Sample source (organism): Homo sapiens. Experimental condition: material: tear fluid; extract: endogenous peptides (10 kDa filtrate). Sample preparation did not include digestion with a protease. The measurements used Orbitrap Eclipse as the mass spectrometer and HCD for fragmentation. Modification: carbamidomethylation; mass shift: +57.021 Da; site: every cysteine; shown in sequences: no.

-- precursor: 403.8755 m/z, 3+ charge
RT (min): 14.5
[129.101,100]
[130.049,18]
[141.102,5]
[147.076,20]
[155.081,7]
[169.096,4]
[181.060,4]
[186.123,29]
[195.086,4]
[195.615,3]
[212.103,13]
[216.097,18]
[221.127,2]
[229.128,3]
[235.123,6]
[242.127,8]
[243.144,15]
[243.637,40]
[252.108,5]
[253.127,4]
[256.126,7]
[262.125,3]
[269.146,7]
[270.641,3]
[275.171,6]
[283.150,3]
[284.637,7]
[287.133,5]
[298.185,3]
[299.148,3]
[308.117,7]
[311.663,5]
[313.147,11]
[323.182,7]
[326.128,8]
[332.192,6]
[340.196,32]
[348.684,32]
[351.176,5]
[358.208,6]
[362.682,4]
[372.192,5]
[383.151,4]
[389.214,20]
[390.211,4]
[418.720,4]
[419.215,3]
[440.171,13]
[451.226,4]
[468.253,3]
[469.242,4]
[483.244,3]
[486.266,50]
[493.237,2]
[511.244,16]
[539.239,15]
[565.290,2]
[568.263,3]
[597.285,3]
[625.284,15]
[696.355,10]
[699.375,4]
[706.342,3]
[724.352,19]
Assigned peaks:
147.076 → y1
275.171 → y2
332.192 → y3
389.214 → y4
486.266 → y5
243.637 → y5²⁺
699.375 → y8
418.720 → y9²⁺
186.123 → b2
243.144 → b3
511.244 → b5
256.126 → b5²⁺
568.263 → b6
284.637 → b6²⁺
625.284 → b7
313.147 → b7²⁺
724.352 → b8
362.682 → b8²⁺
130.049 → y1-NH3
372.192 → y4-NH3
469.242 → y5-NH3
235.123 → y5-NH3²⁺
169.096 → b2-NH3
493.237 → b5-H2O
706.342 → b8-H2O
696.355 → a8
155.081 → internal PG
195.086 → internal HG
212.103 → internal PGG
252.108 → internal HGG
326.128 → internal GMH
340.196 → internal PGGK
351.176 → internal HGGV
383.151 → internal GMHG
Best candidate: GKGMHGGVPGGKQ (prob. 99%)
Mods: none; Chemical formula: C50H84N18O15S; Monoisotopic mass: 1208.6084 Da; Matched intensity: 59%; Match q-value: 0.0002; Taxon: Homo sapiens